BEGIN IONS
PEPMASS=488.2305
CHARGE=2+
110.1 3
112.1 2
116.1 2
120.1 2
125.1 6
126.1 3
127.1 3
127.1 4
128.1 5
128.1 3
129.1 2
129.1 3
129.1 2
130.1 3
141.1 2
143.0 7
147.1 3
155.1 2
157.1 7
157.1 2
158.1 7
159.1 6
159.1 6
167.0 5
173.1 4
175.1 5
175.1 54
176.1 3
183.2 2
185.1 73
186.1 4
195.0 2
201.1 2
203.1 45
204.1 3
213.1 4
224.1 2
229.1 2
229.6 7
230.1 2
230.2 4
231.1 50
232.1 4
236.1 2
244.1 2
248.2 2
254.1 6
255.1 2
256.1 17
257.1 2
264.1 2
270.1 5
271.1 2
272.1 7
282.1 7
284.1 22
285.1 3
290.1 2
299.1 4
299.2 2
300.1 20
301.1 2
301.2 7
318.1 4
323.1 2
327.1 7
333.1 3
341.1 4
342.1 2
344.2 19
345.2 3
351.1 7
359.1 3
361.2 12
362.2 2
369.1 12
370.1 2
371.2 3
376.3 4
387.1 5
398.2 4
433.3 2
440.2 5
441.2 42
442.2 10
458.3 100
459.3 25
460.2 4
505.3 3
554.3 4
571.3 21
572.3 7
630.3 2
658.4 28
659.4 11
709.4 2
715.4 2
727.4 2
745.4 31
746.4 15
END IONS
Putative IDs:
- RN(+0.98)N(+0.98)AAASGGR - 90%
Modified residues: deamidation on N2 and deamidation on N3 | Molecular formula: C36H62N16O16 | Calculated mass: 974.4530 Da | Precursor mass error: -6.7 ppm | Explained intensity: 32% | Cleavages seen: 4 of 9 | Precursor neutral mass: 974.446 Da
Fragment ions:
y1	175.1
b2-H2O	254.1
b3-H2O	369.1
y4	376.3
b3	387.1
b4-H2O	440.2
b4-NH3	441.2
b4-NH3 13C	442.2
b4	458.3
b4 13C	459.3
y7-H2O	571.3

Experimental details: This one is from Mus musculus. The fragment scans are low resolution (about ±0.5 m/z).